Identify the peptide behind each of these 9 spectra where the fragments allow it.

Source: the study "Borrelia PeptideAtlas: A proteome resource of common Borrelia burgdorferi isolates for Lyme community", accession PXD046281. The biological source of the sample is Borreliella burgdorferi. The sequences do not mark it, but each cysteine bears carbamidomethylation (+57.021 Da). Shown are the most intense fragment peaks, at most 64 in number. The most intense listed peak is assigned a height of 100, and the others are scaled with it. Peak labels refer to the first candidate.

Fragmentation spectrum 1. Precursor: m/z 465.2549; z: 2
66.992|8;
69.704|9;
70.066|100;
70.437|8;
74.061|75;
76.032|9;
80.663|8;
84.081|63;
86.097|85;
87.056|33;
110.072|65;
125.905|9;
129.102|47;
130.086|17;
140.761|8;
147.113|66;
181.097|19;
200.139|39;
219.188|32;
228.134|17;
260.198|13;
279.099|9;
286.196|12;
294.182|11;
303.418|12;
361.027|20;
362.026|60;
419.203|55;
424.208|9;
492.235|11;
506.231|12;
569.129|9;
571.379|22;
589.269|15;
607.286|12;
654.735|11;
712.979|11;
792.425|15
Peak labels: none
Potential peptides: no peptide assigned

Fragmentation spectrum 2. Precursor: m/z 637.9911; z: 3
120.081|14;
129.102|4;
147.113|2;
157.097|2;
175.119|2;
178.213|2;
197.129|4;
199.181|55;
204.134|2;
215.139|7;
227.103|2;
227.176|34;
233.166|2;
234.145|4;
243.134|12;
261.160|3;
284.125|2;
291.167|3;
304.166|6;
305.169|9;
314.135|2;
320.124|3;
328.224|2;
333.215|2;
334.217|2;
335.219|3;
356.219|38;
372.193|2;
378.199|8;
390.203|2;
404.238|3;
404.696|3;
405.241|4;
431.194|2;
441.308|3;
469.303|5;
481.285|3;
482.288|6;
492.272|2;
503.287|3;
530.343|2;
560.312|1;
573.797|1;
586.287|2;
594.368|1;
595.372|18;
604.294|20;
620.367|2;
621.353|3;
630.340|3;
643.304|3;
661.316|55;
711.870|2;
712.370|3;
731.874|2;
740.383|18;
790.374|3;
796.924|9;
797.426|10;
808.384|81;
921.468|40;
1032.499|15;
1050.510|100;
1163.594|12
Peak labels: none
Potential peptides: unassigned

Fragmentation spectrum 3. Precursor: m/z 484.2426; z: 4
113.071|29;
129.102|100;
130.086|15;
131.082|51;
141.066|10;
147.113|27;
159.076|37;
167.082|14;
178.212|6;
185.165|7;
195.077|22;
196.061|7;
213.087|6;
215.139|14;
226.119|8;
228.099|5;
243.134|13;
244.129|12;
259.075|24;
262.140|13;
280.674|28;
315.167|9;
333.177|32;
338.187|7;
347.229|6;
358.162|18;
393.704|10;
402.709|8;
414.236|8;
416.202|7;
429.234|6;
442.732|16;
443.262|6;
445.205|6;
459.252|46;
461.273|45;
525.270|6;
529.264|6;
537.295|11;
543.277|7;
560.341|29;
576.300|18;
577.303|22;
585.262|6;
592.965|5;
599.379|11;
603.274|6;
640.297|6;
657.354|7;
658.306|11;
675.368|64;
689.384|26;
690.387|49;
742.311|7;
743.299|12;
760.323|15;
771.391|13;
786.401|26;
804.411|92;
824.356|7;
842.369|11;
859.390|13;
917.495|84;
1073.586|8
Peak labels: 147.113 [y1], 560.341 [y5], 280.674 [y5++], 675.368 [y6], 338.187 [y6++], 804.411 [y7], 402.709 [y7++], 917.495 [y8], 459.252 [y8++], 129.102 [y1-H2O], 130.086 [y1-NH3], 657.354 [y6-H2O], 786.401 [y7-H2O], 393.704 [y7-H2O++], 215.139 [int(LE-CO)], 243.134 [int(LE)], 244.129 [int(DK)], 315.167 [int(VNT)], 358.162 [int(LEN[Deamidated])], 414.236 [int(GDKI)]
Potential peptides:
* FFIS[Phospho]VNTQLEN[Deamidated]GDKIK (fairly high, 85%)
* FFISVNT[Phospho]QLEN[Deamidated]GDKIK (very low, 15%)
The fragments leave the site open.
Molecular formula: C84H133N20O30P; Mass error: +9.2 ppm

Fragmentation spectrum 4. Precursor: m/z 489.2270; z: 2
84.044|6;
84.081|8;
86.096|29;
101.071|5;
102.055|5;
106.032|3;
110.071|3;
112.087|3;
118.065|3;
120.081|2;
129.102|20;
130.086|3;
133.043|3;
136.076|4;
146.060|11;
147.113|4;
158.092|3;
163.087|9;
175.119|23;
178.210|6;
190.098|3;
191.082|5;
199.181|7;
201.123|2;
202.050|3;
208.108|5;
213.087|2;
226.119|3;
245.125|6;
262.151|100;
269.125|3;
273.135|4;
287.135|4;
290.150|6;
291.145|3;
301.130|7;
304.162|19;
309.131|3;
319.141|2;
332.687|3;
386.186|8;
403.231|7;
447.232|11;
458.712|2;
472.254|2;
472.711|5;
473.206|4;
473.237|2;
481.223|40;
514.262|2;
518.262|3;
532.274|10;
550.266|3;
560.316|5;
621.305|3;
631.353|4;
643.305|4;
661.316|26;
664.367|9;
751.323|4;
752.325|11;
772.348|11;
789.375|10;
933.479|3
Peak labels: none
Potential peptides: no confident match

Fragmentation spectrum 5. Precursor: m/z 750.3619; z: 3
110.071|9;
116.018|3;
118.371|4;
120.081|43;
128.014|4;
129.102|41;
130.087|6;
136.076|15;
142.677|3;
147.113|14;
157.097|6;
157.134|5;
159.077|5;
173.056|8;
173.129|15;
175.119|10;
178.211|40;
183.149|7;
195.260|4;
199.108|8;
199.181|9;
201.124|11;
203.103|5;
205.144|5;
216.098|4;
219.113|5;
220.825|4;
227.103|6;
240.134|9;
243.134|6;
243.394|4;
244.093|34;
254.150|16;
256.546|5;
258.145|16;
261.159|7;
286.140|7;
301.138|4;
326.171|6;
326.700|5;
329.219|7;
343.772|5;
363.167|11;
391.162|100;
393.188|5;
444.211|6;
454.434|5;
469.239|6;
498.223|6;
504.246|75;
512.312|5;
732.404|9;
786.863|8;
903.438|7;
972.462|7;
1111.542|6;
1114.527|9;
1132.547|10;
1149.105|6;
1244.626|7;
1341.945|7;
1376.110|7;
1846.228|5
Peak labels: none
Potential peptides: not identified

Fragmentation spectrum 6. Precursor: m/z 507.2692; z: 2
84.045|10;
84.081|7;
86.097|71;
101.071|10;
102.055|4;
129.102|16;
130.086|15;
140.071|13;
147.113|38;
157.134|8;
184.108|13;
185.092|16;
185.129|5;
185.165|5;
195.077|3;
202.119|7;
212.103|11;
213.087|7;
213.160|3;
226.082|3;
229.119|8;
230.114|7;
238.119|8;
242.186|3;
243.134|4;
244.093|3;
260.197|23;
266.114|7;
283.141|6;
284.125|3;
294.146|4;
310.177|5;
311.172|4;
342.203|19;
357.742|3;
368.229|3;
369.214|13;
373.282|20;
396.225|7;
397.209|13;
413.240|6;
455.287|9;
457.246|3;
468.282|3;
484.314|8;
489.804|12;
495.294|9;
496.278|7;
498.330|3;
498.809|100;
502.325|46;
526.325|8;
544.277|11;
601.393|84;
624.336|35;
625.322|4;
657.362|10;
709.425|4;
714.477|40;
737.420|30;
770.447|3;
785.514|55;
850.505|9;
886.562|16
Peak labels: 147.113 [y1], 260.197 [y2], 373.282 [y3], 502.325 [y4], 229.119 [b2], 342.203 [b3], 129.102 [y1-H2O], 130.086 [y1-NH3], 242.186 [y2-H2O], 484.314 [y4-H2O], 84.045 [immonium E-H2O], 84.081 [immonium K-NH3], 86.097 [immonium L/I], 102.055 [immonium E]
Potential peptides:
* LN[Deamidated]LS[Phospho]ELIK isolated at M+3 (high, 99%)
Molecular formula: C42H76N9O17P

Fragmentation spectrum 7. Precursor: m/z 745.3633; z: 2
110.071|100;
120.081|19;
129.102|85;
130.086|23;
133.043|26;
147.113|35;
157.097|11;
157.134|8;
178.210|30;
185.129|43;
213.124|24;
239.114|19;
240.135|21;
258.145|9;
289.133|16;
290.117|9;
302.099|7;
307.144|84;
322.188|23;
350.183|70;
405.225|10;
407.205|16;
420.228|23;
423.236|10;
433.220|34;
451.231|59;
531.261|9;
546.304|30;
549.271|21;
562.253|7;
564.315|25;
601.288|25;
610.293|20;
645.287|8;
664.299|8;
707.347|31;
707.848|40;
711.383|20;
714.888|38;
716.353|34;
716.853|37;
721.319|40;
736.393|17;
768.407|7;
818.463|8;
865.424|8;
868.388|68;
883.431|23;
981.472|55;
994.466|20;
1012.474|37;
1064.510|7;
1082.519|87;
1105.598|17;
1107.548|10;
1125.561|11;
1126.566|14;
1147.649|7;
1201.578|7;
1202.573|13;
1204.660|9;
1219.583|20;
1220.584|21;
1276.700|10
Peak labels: none
Potential peptides: no reliable match

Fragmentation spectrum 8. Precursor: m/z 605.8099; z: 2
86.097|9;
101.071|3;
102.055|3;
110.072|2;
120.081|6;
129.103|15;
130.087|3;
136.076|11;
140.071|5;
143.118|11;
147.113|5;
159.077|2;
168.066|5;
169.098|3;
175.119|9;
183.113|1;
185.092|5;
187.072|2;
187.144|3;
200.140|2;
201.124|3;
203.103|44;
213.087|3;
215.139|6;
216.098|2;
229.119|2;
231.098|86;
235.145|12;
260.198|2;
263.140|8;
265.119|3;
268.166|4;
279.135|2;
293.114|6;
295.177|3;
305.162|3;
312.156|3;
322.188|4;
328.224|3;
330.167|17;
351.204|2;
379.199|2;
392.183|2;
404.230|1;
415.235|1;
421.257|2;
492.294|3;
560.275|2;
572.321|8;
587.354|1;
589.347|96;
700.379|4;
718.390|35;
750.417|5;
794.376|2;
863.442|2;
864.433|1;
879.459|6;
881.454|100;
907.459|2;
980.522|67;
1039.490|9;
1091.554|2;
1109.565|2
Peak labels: none
Potential peptides: unknown

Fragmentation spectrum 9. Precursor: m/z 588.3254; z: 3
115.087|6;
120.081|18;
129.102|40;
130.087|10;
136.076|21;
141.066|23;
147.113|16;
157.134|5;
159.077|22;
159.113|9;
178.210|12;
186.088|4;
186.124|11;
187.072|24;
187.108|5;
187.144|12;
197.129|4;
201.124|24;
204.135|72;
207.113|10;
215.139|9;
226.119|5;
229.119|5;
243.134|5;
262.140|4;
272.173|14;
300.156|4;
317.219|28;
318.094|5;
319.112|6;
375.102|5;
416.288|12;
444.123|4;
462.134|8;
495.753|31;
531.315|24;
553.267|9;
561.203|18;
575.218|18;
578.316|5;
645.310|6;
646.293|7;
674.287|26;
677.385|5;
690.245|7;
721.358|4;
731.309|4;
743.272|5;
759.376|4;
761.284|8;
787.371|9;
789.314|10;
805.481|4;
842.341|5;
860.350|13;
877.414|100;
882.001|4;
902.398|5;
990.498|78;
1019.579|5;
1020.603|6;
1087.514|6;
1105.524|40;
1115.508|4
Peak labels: none
Potential peptides: unidentified